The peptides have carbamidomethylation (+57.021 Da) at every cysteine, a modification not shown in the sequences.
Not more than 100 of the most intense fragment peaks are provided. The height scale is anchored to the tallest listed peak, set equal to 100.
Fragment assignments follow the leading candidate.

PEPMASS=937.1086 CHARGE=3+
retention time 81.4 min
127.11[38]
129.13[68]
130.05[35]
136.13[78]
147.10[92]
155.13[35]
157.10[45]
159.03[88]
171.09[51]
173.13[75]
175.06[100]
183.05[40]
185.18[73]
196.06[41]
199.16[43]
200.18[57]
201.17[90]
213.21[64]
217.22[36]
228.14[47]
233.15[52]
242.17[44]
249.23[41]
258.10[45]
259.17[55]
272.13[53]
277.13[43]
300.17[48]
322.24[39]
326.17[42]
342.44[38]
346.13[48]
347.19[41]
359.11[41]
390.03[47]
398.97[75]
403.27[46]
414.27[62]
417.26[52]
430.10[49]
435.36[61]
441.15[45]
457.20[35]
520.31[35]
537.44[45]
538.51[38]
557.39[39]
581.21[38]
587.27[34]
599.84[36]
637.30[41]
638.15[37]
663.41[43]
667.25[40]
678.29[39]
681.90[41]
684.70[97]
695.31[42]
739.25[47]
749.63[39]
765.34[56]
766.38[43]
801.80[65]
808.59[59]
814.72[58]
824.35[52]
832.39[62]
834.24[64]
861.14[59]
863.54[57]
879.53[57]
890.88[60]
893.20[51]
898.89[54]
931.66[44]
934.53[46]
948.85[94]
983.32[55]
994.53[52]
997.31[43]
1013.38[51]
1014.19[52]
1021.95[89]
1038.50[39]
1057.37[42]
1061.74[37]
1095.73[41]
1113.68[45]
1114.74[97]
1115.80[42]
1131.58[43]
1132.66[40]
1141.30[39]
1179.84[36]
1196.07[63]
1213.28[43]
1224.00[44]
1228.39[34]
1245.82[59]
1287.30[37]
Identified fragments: 175.06 y1, 277.13 b2, 403.27 y3, 684.70 y12²⁺, 739.25 y6, 890.88 y16²⁺, 1057.37 y19²⁺, 1114.74 y20²⁺, 1131.58 y10, 1224.00 y22²⁺
Candidate: EM[+15.9949]SAFDAFNAVQDHVLHAAQAHIDR (98%)
Modified residues: oxidation on M2; Precursor error: +0.1 ppm; Explained intensity: 12%; Bonds covered: 10 of 24; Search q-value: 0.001; Protein match: acyl-CoA oxidase (MSMEG_4474, A0R0Q9); Residues: 519-543; Residues whose order the peaks leave open: E1-M2, A4-F5, A7-N9, A10-D13, H14-V15, L16-A19, Q20-H22, I23-D24

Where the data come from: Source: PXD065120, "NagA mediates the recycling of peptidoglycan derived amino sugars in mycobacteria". Organism(s): Mycolicibacterium smegmatis. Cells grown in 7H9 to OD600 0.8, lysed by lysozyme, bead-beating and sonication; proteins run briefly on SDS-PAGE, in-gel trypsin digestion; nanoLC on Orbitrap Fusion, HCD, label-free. Sample details: material: whole cells; medium: Middlebrook 7H9; time: mid-exponential phase (OD600 0.8); genotype: nagA deletion mutant. Protease: trypsin. MS/MS acquired on Orbitrap Fusion. Low-resolution MS/MS; allow 0.5 m/z on fragment masses.